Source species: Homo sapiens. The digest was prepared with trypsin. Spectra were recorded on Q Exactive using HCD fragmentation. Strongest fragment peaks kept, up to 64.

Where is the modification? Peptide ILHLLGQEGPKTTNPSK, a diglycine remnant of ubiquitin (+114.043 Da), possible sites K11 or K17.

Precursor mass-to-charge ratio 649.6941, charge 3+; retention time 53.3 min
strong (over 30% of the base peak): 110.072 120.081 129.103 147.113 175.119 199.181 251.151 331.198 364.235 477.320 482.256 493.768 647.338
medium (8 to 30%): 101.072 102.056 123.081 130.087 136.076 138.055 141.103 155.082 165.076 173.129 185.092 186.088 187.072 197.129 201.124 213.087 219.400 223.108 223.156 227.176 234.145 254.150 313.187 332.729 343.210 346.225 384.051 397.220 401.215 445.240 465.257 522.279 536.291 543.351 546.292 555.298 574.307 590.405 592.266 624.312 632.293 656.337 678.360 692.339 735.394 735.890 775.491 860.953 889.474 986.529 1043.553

Agreement with y1 at 147.113, y3 at 331.198 and y6 at 647.338 is found for K11 but not for K17. The residue carrying it is K11: ILHLLGQEGPK[+114.0429]TTNPSK.

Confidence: 99%
Annotation:
147.11,y1
234.15,y2
331.20,y3
445.24,y4
546.29,y5
647.34,y6
889.47,y7
986.53,y8
493.77,y8++
1043.55,y9
522.28,y9++
735.89,y13++
860.95,y15++
574.31,y15+++
227.18,b2
364.24,b3
477.32,b4
590.41,b5
775.49,b7
129.10,y1-H2O
130.09,y1-NH3
313.19,y3-H2O
346.23,b3-H2O
199.18,a2
155.08,int GP
185.09,int PS
186.09,int GQ
187.07,int EG
223.16,int LH-CO
251.15,int LH
397.22,int GPK[+114.0429]
656.34,int PK[+114.0429]TTN
101.07,Imm-Q
102.06,Imm-E
110.07,Imm-H